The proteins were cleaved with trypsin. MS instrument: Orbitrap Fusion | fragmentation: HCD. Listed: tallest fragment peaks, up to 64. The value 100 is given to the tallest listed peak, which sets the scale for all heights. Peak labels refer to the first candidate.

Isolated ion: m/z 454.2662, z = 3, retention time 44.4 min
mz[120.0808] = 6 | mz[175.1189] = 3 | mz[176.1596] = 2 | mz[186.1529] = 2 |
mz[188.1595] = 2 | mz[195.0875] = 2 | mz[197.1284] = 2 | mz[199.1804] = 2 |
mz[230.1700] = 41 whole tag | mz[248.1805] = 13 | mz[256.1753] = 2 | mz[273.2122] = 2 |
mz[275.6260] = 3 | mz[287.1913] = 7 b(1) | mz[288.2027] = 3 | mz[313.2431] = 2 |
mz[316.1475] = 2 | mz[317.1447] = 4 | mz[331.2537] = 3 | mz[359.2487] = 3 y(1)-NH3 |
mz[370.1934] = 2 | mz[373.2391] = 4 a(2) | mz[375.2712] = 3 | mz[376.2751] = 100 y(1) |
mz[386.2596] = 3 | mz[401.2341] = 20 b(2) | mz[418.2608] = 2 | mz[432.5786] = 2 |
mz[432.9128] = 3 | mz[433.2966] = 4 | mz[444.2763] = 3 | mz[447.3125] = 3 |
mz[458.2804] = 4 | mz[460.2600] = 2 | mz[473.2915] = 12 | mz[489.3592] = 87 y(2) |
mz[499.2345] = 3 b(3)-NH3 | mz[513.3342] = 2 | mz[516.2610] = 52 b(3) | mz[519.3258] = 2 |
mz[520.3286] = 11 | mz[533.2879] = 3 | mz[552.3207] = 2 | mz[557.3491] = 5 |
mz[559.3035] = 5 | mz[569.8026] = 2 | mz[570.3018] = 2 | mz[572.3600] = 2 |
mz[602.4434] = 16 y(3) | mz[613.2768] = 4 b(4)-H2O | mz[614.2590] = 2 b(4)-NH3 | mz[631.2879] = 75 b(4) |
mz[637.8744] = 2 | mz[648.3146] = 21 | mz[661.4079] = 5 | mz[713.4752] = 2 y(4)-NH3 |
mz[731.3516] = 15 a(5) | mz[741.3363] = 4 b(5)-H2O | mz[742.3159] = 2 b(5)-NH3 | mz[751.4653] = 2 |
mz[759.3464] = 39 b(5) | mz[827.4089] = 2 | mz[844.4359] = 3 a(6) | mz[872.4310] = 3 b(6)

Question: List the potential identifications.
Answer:
* [TMT6plex]-GNDDQLLK[TMT6plex]	0.99